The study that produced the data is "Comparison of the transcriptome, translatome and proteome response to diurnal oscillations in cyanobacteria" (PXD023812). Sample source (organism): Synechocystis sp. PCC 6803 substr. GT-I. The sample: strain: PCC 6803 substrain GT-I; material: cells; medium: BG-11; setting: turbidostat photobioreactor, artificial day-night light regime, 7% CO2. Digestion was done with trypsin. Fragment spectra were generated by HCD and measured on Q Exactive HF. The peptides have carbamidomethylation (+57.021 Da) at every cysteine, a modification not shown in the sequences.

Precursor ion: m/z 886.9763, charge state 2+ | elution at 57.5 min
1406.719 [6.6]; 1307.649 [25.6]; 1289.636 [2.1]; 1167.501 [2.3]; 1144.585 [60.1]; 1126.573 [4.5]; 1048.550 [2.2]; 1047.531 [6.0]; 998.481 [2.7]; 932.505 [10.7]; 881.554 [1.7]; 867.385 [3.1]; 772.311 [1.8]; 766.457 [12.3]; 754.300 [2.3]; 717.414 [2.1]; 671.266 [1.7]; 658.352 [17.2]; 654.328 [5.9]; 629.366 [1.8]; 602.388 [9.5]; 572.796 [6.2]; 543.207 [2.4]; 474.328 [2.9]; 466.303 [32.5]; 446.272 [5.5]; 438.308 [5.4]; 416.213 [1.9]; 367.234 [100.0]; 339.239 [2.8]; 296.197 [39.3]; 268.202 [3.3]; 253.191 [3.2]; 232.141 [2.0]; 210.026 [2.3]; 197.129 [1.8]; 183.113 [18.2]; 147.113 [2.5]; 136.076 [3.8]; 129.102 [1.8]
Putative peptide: [+26.0157]-VGIAVYPDGGTDGATLLK
P(correct): 90%
PTMs: an acetaldehyde adduct on the N-terminus
Explained intensity: 85%
Bond coverage: 11 of 17
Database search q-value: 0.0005
Source protein: Slr1103 protein (slr1103, P72747)
Location: 397-414
Species: Synechocystis sp.
Measured neutral mass: 1771.938 Da
Peak assignments:
mz,ion
147.113,y1 +K
474.328,y4 +TLL
602.388,y6 +GA
717.414,y7 +D
932.505,y10 +GGT
1047.531,y11 +D
1144.585,y12 +P
572.796,y12²⁺
1307.649,y13 +Y
654.328,y13²⁺
1406.719,y14 +V
183.113,b2 +[+26.0157]-VG
296.197,b3 +I
367.234,b4 +A
466.303,b5 +V
629.366,b6 +Y
129.102,y1-H2O
1126.573,y12-H2O
1289.636,y13-H2O
268.202,a3
339.239,a4
438.308,a5
543.207,PDGGTD internal
136.076,imm(Y)